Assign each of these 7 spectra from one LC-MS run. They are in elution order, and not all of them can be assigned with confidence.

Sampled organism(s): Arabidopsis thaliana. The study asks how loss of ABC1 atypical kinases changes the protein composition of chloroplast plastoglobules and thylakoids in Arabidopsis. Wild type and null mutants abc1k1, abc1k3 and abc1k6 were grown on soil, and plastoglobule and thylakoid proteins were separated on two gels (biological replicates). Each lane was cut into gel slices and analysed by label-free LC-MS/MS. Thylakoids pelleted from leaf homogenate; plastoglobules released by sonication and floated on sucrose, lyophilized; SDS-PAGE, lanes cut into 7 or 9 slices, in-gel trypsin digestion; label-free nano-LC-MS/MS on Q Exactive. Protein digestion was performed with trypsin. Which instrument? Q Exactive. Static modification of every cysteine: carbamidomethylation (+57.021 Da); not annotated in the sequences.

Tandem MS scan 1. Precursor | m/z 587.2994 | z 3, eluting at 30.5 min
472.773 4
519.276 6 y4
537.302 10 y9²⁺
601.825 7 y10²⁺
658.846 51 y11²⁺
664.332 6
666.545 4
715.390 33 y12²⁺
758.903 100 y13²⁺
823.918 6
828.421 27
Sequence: NESINEEGRLVLGCR[Methyl] (uncertain); alternatively NESINEEGR[Methyl]LVLGCR (outside chance); alternatively NESINEE[Methyl]GRLVLGCR (outside chance)

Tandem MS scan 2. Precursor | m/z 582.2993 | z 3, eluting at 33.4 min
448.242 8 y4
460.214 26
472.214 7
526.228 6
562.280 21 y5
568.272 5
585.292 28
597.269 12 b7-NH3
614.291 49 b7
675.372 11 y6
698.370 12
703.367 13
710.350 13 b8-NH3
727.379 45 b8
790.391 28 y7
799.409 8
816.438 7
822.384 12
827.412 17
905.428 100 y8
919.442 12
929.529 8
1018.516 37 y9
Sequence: AAKGDGNILDDLNEATK (probable)
Modifications: none | Chemical formula: C72H121N21O29 | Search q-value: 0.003

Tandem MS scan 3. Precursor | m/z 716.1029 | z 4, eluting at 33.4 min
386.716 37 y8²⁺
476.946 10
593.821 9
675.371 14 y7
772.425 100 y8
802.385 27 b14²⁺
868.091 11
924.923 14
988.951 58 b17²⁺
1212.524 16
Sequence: FKNNAGYPHNVVFDEDEIPSGVDVAK (uncertain)

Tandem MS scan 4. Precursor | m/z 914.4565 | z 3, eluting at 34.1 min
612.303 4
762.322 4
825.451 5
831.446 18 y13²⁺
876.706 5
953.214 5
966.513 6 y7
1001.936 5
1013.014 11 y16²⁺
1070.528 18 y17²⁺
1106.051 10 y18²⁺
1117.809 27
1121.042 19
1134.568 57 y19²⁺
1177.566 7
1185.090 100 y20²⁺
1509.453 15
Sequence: GSNITGADFTDVPLRDDQRVYLCK with an M+1 precursor (probable)
Modifications: only the fixed ones | Chemical formula: C117H186N34O40S | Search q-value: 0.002

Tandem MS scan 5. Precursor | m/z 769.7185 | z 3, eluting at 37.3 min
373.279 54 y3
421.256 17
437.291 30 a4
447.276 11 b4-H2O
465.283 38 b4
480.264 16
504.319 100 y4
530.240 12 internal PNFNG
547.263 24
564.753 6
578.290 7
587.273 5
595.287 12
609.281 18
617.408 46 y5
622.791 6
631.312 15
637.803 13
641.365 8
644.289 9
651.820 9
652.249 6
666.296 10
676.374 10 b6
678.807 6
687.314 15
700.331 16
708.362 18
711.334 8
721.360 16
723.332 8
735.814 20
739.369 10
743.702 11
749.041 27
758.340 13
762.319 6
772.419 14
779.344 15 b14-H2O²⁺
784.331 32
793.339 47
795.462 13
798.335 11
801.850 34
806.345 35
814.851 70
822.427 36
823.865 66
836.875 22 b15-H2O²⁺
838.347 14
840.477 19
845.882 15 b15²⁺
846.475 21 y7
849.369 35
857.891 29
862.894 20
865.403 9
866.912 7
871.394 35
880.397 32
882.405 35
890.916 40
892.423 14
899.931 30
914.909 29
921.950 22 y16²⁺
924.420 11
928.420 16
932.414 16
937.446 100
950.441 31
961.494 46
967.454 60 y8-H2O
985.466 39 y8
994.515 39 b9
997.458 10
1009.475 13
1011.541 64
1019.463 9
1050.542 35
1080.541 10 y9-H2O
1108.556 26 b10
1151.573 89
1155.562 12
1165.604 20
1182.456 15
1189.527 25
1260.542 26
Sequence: IITHPNFNGNTLDNDIMLIK plus an aluminium ion in place of three protons (+23.958 Da), site not determined (uncertain)

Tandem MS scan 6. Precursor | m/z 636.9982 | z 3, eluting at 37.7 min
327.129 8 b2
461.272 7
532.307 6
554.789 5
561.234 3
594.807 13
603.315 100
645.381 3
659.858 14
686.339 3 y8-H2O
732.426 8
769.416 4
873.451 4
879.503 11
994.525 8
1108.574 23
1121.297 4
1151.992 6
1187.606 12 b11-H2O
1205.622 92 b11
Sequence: YYNPDVVAAVILGTGTNAA (uncertain)

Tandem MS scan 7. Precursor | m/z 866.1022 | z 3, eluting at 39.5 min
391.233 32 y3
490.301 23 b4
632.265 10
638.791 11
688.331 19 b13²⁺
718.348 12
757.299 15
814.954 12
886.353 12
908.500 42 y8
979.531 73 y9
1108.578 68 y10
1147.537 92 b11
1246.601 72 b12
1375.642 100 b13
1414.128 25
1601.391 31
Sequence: VKVYPN[Deamidated]GSDEGVEIEAGDFVVFPK (favoured)